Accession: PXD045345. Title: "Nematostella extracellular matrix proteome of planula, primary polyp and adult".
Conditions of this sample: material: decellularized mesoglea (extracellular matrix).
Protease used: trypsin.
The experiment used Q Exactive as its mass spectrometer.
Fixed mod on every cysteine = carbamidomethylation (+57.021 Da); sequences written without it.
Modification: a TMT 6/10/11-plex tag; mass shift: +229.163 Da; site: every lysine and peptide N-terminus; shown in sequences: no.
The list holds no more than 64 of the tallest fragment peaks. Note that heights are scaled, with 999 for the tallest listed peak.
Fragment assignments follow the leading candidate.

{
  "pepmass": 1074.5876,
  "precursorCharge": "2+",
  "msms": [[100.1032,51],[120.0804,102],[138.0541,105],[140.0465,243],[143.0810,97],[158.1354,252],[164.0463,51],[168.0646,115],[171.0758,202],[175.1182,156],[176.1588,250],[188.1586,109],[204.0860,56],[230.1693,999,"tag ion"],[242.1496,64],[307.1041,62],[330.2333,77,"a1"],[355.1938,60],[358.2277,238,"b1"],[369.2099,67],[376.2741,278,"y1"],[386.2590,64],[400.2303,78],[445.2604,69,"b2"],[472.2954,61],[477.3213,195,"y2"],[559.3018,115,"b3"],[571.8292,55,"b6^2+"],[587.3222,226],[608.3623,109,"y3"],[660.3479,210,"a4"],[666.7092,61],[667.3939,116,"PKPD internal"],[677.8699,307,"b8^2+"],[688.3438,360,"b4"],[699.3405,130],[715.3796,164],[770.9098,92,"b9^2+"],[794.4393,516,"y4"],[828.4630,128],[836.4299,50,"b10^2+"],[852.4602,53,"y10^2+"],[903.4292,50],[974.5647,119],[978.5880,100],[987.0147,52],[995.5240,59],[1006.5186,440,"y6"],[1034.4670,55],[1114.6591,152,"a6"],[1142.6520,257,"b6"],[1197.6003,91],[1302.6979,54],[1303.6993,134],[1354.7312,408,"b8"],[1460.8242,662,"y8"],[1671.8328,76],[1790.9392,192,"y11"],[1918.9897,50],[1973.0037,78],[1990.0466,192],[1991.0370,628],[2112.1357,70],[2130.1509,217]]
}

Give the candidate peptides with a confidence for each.
#1 QSNEPKPDWMTK (confidence 0.99)

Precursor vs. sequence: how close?
The m/z should be 1074.5900 in theory, so the error is -2.2 ppm.

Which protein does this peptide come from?
Uncharacterized protein (NEMVEDRAFT_v1g233305, A7SK16), residues 349 to 360.

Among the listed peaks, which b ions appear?
b1, b2, b3, b4, b6, b8, b9 and b10.